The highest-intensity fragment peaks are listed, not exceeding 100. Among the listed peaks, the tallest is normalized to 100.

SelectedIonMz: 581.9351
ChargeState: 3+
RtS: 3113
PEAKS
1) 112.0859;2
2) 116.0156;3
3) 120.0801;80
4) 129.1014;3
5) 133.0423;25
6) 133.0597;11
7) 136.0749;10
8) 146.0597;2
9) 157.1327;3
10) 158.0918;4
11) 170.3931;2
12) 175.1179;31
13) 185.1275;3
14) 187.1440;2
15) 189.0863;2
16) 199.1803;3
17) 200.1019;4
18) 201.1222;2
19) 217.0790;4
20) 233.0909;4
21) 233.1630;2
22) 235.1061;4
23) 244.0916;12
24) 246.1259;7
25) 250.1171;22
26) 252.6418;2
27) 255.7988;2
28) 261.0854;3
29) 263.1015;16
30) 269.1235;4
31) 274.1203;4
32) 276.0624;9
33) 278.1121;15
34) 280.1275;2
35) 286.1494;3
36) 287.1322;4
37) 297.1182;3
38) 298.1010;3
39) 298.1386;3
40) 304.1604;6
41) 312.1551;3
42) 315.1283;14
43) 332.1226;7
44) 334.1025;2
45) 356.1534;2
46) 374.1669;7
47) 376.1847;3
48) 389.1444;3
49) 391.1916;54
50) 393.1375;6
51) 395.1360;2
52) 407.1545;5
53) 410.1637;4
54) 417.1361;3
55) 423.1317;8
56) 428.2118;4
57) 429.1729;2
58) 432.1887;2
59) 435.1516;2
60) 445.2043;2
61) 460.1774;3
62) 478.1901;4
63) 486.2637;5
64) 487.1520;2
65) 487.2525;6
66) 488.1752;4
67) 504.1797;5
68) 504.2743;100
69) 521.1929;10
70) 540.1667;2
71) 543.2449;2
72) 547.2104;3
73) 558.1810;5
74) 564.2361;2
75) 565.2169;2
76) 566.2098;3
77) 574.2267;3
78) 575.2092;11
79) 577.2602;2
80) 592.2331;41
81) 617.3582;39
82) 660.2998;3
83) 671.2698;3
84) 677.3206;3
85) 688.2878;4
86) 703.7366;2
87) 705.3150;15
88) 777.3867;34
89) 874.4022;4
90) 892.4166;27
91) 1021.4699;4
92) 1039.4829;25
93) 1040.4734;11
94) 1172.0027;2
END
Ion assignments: 504.2743: y(4) | 120.0801: Imm-F | 391.1916: y(3) | 592.2331: b(5) | 617.3582: y(5) | 777.3867: y(6) | 175.1179: y(1) | 892.4166: y(7) | 1039.4829: y(8) | 133.0423: Imm-C(cam) | 250.1171: a(2) | 263.1015: int(FD) | 278.1121: b(2) | 705.3150: b(6) | 315.1283: int(DQA) | 244.0916: int(DQ) | 575.2092: b(5)-NH3 | 136.0749: Imm-Y | 521.1929: b(4) | 276.0624: int(DC(cam)) | 423.1317: int(FDC(cam)) | 246.1259: int(C(cam)I-CO) | 374.1669: y(3)-NH3 | 304.1604: y(2) | 487.2525: y(4)-NH3 | 393.1375: b(3) | 486.2637: y(4)-H2O | 407.1545: int(YDQ) | 688.2878: b(6)-NH3 | 287.1322: y(2)-NH3 | 158.0918: y(1)-NH3 | 200.1019: int(QA) | 874.4022: y(7)-H2O | 274.1203: int(C(cam)I) | 217.0790: int(SE) | 428.2118: int(DQAI) | 235.1061: int(FD-CO) | 1021.4699: y(8)-H2O | 478.1901: int(YDQA) | 574.2267: b(5)-H2O | 376.1847: int(IFD) | 261.0854: b(2)-NH3 | 286.1494: y(2)-H2O | 677.3206: a(6) | 389.1444: int(DC(cam)I) | 157.1327: int(AI-CO) | 185.1275: int(AI) | 252.6418: y(4)^2 | 564.2361: a(5) | 112.0859: Imm-R-NH3 | 189.0863: int(SE-CO) | 201.1222: int(LS)
Putative peptide: NYDQAIFDC(cam)ILSER (99%)
Molecular formula: C75H114N20O26S; Calculated monoisotopic mass: 1742.7934 Da; Error: -5.7 ppm; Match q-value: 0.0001; Neutral mass: 1742.783 Da; Stretches of unproven order: N1-Y2

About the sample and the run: The proteins were cleaved with trypsin. How were the spectra acquired? On Orbitrap Exploris 480, using HCD.